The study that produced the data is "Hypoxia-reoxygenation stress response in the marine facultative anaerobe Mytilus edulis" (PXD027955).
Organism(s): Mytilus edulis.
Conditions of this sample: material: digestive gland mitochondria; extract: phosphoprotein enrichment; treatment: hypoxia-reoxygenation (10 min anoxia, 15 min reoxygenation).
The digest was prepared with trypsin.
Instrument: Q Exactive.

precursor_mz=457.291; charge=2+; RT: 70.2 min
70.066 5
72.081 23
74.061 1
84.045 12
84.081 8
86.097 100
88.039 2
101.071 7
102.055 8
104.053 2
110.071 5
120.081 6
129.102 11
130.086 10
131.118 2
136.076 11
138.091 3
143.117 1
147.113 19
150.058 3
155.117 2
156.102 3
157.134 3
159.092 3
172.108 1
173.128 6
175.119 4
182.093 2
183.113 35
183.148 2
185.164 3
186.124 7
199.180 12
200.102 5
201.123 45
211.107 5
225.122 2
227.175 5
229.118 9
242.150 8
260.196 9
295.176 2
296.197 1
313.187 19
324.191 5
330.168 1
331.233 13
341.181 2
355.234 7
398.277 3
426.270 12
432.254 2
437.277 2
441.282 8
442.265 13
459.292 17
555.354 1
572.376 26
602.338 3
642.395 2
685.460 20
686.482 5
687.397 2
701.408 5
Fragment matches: 147.113 y1 +K; 260.196 y2 +I; 331.233 y3 +A; 459.292 y4 +Q; 572.376 y5 +L; 685.460 y6 +L; 229.118 b2 +EV; 129.102 y1-18; 130.086 y1-17; 441.282 y4-18; 442.265 y4-17; 555.354 y5-17; 211.107 b2-18; 324.191 b3-18; 437.277 b4-18; 102.055 a1; 201.123 a2; 172.108 int QA-28; 199.180 int LL-28; 200.102 int QA; 227.175 int LL; 242.150 int LQ; 313.187 int LQA; 355.234 int LLQ; 426.270 int LLQA; 72.081 imm V; 84.045 imm E-18; 84.081 imm K-17; 86.097 imm L/I; 101.071 imm Q
Shortlist:
1) EVLLQAIK (confidence 99%)
Explained intensity: 76% | Bond coverage: 6 of 7 | Precursor neutral mass: 912.567 Da | Order not shown by the fragments: E1-V2